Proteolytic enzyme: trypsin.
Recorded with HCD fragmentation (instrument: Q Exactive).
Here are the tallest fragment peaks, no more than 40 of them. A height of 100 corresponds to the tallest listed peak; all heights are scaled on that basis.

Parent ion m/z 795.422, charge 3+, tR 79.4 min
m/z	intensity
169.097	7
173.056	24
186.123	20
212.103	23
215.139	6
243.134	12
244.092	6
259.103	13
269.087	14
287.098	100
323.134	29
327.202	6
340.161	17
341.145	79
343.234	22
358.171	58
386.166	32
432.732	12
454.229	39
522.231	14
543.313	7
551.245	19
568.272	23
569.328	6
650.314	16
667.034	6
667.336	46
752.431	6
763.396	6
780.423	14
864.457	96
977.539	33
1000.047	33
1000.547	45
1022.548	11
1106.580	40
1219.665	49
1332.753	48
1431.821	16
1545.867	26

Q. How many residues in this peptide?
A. 22 residues.

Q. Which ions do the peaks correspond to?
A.
  343.234 y3
  543.313 y5
  864.457 y8
  432.732 y8(2+)
  977.539 y9
  1106.580 y10
  1219.665 y11
  1332.753 y12
  1431.821 y13
  1545.867 y14
  1000.047 y18(2+)
  173.056 b2
  287.098 b3
  386.166 b4
  269.087 b3-H2O
  259.103 a3
  358.171 a4
  212.103 int(PN)
  215.139 int(EI-CO)
  243.134 int(EI)
  244.092 int(NE)
  323.134 int(PNE-H2O)
  327.202 int(INV)
  341.145 int(PNE)
  454.229 int(PNEI)
  522.231 int(PSHAE)
  568.272 int(PNEIN)
  667.336 int(PNEINV)
  1000.547 y18(2+)+i

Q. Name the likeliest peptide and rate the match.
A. GDNVPNEINVIIEIPSHAEPVK [99%]

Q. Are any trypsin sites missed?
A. No site was missed.

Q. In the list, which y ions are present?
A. y3, y5, y8, y9, y10, y11, y12, y13, y14 and y18.

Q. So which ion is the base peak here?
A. The peak at m/z 287.098 is b3: the first 3 residues (GDN), charge 1+.